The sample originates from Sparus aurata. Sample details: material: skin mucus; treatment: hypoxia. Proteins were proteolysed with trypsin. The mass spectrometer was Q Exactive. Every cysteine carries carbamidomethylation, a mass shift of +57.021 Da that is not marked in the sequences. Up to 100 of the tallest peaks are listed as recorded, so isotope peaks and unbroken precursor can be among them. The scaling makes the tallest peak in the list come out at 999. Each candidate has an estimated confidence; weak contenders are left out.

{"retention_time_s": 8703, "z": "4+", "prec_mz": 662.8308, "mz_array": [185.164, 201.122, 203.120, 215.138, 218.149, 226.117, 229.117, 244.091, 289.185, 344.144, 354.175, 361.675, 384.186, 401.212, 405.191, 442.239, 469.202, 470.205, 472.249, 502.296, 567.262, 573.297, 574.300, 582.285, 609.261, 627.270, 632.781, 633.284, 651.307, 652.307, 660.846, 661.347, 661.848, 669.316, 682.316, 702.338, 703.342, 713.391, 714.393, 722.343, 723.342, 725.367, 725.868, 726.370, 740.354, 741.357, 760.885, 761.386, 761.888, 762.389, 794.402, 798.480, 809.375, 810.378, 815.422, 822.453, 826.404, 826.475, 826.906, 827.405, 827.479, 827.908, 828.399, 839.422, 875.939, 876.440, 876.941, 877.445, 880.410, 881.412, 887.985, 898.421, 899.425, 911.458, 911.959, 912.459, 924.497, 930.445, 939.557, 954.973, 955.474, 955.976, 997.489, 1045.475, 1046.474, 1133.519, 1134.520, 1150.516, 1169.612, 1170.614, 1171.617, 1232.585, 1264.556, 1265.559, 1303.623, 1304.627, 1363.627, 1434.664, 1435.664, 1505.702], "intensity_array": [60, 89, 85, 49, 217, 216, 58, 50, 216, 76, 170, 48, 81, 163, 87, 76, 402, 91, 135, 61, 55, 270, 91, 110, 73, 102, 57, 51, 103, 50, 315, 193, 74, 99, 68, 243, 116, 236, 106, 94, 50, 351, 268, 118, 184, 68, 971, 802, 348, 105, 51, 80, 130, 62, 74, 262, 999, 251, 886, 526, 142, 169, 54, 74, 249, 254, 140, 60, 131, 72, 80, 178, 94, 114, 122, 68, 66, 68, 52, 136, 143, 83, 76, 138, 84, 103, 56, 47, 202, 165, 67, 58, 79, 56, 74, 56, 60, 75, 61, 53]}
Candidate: ASPQQDLSAVMAEIREQYENVAAK - 0.99
Modified residues: none; Theoretical neutral mass: 2647.2912 Da; Intensity explained: 69%; Backbone bonds with an ion: 13 of 23; From protein: Keratin 15 (krt94, A0A671TYG0); Residues: 273-296; Organism: Sparus aurata; Residues whose order the peaks leave open: A1-Q4, Q5-D6, I14-Q17, Y18-E19, N20-V21, A23-K24
Peak identities:
  218.15 y2
  289.19 y3
  502.30 y5
  794.40 y7
  660.85 y11^2+
  725.37 y12^2+
  760.89 y13^2+
  826.40 y14^2+
  875.94 y15^2+
  911.46 y16^2+
  954.97 y17^2+
  384.19 b4
  627.27 b6
  740.35 b7
  898.42 b9
  997.49 b10
  201.12 y2-17
  609.26 b6-18
  722.34 b7-18
  809.38 b8-18
  880.41 b9-18
  226.12 internal PQ
  229.12 internal DL
  244.09 internal QD
  354.18 internal PQQ
  469.20 internal PQQD
  582.29 internal PQQDL
  669.32 internal PQQDLS
  470.21 internal PQQD 13C
  661.35 y11^2+ 13C
  661.85 y11^2+ 13C2
  723.34 b7-18 13C
  725.87 y12^2+ 13C
  726.37 y12^2+ 13C2
  741.36 b7 13C
  761.39 y13^2+ 13C
  761.89 y13^2+ 13C2
  762.39 y13^2+ 13C3
  810.38 b8-18 13C
  826.91 y14^2+ 13C
  827.41 y14^2+ 13C2
  827.91 y14^2+ 13C3
  876.44 y15^2+ 13C
  876.94 y15^2+ 13C2
  877.45 y15^2+ 13C3
  881.41 b9-18 13C
  899.43 b9 13C
  911.96 y16^2+ 13C
  912.46 y16^2+ 13C2
  955.47 y17^2+ 13C
  955.98 y17^2+ 13C2